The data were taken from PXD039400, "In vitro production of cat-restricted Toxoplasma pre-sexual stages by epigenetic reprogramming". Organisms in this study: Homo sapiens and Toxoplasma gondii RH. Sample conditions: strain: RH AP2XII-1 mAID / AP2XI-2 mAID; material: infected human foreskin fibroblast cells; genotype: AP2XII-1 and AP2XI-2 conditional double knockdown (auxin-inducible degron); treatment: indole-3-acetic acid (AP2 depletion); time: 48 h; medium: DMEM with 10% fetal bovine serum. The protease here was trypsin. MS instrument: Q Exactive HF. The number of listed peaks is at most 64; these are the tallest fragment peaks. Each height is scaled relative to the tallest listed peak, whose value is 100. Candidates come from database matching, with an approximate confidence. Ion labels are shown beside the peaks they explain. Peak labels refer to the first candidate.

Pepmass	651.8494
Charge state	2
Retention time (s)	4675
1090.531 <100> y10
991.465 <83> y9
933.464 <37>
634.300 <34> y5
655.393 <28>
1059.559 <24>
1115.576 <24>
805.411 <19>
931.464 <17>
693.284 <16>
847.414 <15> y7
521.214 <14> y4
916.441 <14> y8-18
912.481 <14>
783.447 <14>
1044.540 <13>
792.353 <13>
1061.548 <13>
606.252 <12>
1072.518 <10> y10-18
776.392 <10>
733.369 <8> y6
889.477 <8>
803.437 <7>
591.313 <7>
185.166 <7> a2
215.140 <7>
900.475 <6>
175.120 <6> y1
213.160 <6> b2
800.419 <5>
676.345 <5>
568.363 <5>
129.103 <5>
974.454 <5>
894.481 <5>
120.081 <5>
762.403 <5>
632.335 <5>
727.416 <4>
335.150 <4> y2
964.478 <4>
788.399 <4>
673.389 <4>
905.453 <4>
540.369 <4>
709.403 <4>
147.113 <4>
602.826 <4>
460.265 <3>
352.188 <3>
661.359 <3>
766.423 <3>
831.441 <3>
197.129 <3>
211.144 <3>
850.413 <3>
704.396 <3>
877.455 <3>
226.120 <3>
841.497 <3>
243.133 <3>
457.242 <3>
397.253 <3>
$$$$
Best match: LVVGSNVLGEC[Carbamidomethyl]R
How sure: 0.99
Formula: C54H95N17O18S
Monoisotopic mass: 1301.6762 Da
Intensity explained: 42%
Bond coverage: 8 of 11
Precursor neutral mass: 1301.684 Da